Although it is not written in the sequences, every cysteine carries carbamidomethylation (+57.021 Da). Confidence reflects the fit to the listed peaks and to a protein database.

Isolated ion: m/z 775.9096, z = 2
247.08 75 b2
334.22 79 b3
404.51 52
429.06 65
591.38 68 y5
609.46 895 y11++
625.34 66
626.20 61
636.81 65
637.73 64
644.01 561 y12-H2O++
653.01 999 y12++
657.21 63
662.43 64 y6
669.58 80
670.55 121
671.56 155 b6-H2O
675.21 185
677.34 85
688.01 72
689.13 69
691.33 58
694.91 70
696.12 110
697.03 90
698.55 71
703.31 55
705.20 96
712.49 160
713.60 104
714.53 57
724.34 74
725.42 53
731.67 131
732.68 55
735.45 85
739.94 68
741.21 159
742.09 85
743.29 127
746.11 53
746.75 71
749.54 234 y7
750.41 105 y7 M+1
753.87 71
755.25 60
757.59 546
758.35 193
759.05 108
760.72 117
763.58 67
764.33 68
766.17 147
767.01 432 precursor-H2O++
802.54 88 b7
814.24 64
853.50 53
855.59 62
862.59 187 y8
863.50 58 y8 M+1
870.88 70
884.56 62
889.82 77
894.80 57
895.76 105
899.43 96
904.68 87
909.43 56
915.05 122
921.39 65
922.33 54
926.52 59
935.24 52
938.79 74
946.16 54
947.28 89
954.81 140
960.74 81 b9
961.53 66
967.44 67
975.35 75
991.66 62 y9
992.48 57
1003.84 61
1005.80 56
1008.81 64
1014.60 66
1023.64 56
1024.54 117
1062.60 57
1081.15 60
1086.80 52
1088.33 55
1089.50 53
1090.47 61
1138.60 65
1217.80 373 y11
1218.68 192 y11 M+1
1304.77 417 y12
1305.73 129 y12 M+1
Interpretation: VFSPEEISAMVLTK
Reliability: near certain
Not ruled out: n/a
PTMs: none
Formula: C70H115N15O22S
Monoisotopic mass: 1549.8062 Da
Residues whose order the peaks leave open: V1-F2, P4-E5, M10-K14

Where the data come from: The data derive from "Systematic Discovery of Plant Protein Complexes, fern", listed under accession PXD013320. Sample origin: Ceratopteris richardii. The sample: run type: fraction series; material: frond extract; extract: native extract, size exclusion chromatography. enzyme=trypsin. Instrument: Orbitrap Fusion. The fragment scans are low resolution (about ±0.5 m/z).